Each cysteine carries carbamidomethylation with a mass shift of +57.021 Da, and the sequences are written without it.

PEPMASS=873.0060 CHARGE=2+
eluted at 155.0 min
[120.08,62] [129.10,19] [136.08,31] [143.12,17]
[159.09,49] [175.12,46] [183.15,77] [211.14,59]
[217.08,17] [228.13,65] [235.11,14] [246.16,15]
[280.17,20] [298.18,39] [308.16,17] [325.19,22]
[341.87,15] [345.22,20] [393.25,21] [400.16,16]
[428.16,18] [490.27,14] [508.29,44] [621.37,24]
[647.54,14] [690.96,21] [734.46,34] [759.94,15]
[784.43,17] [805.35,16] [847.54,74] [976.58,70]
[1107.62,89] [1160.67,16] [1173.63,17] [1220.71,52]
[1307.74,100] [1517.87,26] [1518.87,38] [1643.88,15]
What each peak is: 136.08 Y immonium | 175.12 y1 | 183.15 int PL-CO | 211.14 int PL | 228.13 b2 | 246.16 y2 | 280.17 int PLS-H2O | 298.18 int PLS | 308.16 b3-NH3 | 325.19 b3 | 345.22 y3 | 508.29 y4 | 621.37 y5 | 734.46 y6 | 847.54 y7 | 976.58 y8 | 1107.62 y9 | 1220.71 y10 | 1307.74 y11 | 1517.87 y13 | 1518.87 y13 isotope
Candidate sequences:
1. INPLSLMEIILYVAR (prob. 99%)
Modified residues: none | Formula: C81H137N19O21S | Theoretical neutral mass: 1743.9957 Da | Precursor mass error: +1.0 ppm | Explained intensity: 71% | Cleavages seen: 13 of 14 | Species: Dicentrarchus labrax | Measured neutral mass: 1743.997 Da

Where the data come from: Sampled organism(s): Dicentrarchus labrax. For digestion, trypsin was used. Tandem mass spectra were obtained on Q Exactive.